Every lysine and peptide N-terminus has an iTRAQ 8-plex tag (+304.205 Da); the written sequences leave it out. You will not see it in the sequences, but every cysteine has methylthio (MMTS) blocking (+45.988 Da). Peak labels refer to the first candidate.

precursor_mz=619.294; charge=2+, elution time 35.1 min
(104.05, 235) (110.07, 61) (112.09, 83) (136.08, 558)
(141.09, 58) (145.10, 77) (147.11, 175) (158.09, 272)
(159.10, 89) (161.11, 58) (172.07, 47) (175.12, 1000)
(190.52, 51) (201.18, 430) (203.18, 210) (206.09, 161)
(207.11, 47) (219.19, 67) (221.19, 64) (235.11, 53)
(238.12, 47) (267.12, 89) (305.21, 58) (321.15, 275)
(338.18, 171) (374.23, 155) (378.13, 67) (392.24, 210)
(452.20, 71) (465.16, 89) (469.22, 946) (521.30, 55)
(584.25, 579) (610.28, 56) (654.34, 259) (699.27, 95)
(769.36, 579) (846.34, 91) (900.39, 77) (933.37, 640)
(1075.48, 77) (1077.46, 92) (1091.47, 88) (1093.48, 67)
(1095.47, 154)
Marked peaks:
mz,ion
104.05,immonium M
112.09,immonium R-NH3
136.08,immonium Y
158.09,y1-NH3
175.12,y1
305.21,whole tag
321.15,y2-NH3
338.18,y2
378.13,int. FDD
392.24,b1
452.20,y3-NH3
469.22,y3
521.30,b2-H2O
584.25,y4
610.28,p-H2O^2+
654.34,b3
699.27,y5
769.36,b4
846.34,y6
900.39,b5
Ranked matches:
#1 SFDDMYR (99%)
Mods: only the fixed ones
Elemental formula: C47[13C]7H80N13[15N]O17S
Theoretical neutral mass: 1236.5752 Da
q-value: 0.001

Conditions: In terms of species, the sample is from Trichinella pseudospiralis. Sample details: material: excretory-secretory products of muscle larvae; time: muscle larva stage; isolates mixed: USA, Australia, Russia (2 channels each). Proteins were proteolysed with trypsin. Which instrument? Q Exactive.